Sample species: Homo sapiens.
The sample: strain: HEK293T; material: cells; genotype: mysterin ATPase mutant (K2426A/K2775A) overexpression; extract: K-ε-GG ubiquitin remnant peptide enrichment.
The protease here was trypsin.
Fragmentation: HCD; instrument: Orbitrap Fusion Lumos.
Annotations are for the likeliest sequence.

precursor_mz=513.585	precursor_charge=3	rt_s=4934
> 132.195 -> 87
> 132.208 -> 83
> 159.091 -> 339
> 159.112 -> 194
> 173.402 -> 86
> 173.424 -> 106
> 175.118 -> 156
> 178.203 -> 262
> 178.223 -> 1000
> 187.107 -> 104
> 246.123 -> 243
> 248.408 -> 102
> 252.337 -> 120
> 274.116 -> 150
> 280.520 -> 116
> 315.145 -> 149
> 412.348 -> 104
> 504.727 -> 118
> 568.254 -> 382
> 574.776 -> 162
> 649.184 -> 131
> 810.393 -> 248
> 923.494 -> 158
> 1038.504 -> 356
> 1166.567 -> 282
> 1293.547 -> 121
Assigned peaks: y1 175.118 | y4 568.254 | y5 810.393 | y6 923.494 | y7 1038.504 | y8 1166.567 | b2 187.107 | y8-18^2 574.776 | a2 159.112 | internal-SW-28 246.123 | internal-SW 274.116 | internal-WQ 315.145 | immonium W 159.091
Assignment: VSWQDLK(+114.04)DFMR
ID confidence: near certain
Modified residues: a diglycine remnant of ubiquitin on K7; Theoretical neutral mass: 1537.7347 Da; Bond coverage: 7 of 10; Species: Homo sapiens; Stretches of unproven order: V1-S2, D8-M10